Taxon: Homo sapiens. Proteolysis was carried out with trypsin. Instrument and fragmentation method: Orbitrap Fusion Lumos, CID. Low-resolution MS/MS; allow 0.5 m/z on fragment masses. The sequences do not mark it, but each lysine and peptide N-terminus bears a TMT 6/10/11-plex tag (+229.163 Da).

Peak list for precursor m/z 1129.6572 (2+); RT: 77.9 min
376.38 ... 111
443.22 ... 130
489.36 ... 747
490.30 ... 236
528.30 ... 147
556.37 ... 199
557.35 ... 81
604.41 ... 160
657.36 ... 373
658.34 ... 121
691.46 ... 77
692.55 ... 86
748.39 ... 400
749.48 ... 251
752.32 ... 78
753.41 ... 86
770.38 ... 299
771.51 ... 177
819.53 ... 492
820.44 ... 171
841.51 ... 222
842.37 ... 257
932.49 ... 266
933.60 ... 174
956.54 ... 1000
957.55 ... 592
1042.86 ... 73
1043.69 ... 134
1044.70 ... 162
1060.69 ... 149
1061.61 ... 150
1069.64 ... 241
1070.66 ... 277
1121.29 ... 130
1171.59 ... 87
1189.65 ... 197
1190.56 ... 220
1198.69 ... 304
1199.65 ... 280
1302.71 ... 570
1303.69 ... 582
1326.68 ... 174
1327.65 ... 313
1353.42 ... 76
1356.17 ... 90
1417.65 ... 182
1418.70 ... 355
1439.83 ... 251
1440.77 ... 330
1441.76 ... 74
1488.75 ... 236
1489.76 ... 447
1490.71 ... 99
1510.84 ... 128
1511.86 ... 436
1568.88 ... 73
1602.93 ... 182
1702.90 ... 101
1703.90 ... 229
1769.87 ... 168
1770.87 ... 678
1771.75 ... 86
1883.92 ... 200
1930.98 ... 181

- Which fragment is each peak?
  * 376.38 = y1
* 443.22 = b2
* 489.36 = y2
* 490.30 = y2 M+1
* 528.30 = a3
* 556.37 = b3
* 557.35 = b3 M+1
* 604.41 = y3
* 657.36 = b4
* 658.34 = b4 M+1
* 691.46 = y4
* 748.39 = y5
* 749.48 = y5 M+1
* 752.32 = b5-H2O
* 753.41 = b5-NH3
* 770.38 = b5
* 771.51 = b5 M+1
* 819.53 = y6
* 820.44 = y6 M+1
* 841.51 = b6
* 932.49 = y7
* 933.60 = y7 M+1
* 956.54 = b7
* 957.55 = b7 M+1
* 1060.69 = y8
* 1069.64 = b8
* 1171.59 = y9-H2O
* 1189.65 = y9
* 1198.69 = b9
* 1199.65 = b9 M+1
* 1302.71 = y10
* 1303.69 = y10 M+1
* 1326.68 = b10
* 1417.65 = y11
* 1439.83 = b11
* 1488.75 = y12
* 1510.84 = b12
* 1702.90 = y14
* 1769.87 = b15

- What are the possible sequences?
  {"VNLTLADLEQLAGSDLK": "99%"}

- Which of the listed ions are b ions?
  b2, b3, b4, b5, b6, b7, b8, b9, b10, b11, b12 and b15.

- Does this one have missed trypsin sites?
  No site was missed.

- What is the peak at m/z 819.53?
  For m/z 819.53, the assignment is y6: the last 6 residues (AGSDLK), charge 1+.

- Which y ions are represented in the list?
  y1, y2, y3, y4, y5, y6, y7, y8, y9, y10, y11, y12 and y14.